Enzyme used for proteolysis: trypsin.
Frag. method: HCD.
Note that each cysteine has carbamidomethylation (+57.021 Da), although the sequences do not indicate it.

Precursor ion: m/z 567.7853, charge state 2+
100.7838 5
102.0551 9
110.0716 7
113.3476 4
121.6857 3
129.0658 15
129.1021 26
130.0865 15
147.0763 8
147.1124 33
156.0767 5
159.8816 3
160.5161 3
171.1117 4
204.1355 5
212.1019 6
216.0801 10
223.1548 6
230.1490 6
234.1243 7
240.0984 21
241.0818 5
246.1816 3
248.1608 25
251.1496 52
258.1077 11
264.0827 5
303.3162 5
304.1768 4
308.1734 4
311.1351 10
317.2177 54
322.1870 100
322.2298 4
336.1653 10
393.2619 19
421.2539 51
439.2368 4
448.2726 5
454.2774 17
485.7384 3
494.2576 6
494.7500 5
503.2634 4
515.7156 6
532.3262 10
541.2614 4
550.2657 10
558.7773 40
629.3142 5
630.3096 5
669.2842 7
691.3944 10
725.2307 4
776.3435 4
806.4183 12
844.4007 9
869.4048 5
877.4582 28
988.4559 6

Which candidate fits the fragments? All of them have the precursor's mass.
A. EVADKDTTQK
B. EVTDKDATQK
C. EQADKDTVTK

C, that is, EQADKDTVTK. Matched b and y ions per candidate: 3 for A, 3 for B and 10 for C.

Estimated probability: 99%
Peaks accounted for: a1 = 102.0551, y1-H2O = 129.1021, y1-NH3 = 130.0865, y1 = 147.1124, y2-H2O = 230.1490, b2-H2O = 240.0984, b2-NH3 = 241.0818, y2 = 248.1608, b2 = 258.1077, b3-H2O = 311.1351, y8++ = 439.2368, y4 = 448.2726, y9-H2O++ = 494.2576, y9-NH3++ = 494.7500, y9++ = 503.2634, precursor-H2O++ = 558.7773, b6-H2O = 669.2842, y6 = 691.3944, y7 = 806.4183, b8-H2O = 869.4048, y8 = 877.4582, b9 = 988.4559